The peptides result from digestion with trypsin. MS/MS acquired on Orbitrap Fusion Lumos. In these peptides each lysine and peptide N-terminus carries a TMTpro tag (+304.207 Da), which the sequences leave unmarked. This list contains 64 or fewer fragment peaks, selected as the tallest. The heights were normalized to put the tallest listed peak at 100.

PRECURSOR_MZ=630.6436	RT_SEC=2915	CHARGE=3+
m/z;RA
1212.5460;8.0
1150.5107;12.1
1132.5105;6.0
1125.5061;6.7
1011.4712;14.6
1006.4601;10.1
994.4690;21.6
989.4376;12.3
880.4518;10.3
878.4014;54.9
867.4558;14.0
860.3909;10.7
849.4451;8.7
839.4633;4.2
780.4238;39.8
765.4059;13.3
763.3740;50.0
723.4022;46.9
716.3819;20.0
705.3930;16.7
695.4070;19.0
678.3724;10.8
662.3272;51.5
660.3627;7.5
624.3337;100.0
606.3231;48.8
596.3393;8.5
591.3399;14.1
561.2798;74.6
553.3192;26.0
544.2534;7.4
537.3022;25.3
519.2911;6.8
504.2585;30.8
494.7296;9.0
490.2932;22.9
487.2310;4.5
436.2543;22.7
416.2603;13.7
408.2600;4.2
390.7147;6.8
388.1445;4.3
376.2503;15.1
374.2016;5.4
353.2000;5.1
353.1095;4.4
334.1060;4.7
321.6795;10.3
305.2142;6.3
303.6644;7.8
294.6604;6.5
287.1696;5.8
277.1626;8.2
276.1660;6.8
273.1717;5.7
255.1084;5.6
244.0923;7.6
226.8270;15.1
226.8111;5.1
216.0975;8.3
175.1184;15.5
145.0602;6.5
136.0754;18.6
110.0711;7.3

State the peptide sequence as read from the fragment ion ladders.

The uncharged mass of the precursor at m/z 630.6436 (3+) is 1888.909 Da.

y ladder, starting at 19.018 for water plus a proton, read from the C-terminus:
y1 175.1184: +156.1006 = R
y3 416.2603: +241.1419 = possibly L/I + Q
y4 553.3192: +137.0589 = H
y5 716.3819: +163.0627 = Y
y7 994.4690: +278.0871 = possibly D + Y, or M + M(+15.99)
y8 1125.5061: +131.0371 = M
y9 1212.5460: +87.0399 = S
Subtracting the last y ion from MH+: 677.37 = residues left unassigned

b ladder, starting at 1.007 for a proton, read from the N-terminus:
b1 376.2503: +375.2430 = A with the terminal +304.21
b2 490.2932: +114.0429 = N
b3 591.3399: +101.0467 = T
b4 678.3724: +87.0325 = S
b5 765.4059: +87.0335 = S
b7 1011.4712: +246.0653 = possibly D + M

Between the cleavages of b 1011.4712 and y 994.4690, by the precursor mass: 115.02 = D
Between the cleavages of b 1011.4712 and y 716.3819, by the precursor mass: 163.07 = Y

Reading, N- to C-terminus: ANTSSMDYYH(241.1419 Da)R (unresolved stretches are given as masses).

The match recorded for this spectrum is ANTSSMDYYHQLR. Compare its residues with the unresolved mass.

The gap of 241.1419 is QL, calculated 241.143.
The whole peptide comes to 1888.906 Da, against 1888.909 measured.

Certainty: confident, 99%
Peak identities: imm. H at 110.07, imm. Y at 136.08, y1 at 175.12, y4(2+) at 277.16, whole tag at 305.21, SMD internal at 334.11, b1 at 376.25, y3 at 416.26, b2 at 490.29, y4 at 553.32, b3 at 591.34, b4-H2O at 660.36, b4 at 678.37, y5 at 716.38, b5 at 765.41, y7 at 994.47, b7 at 1011.47, y8 at 1125.51, y9 at 1212.55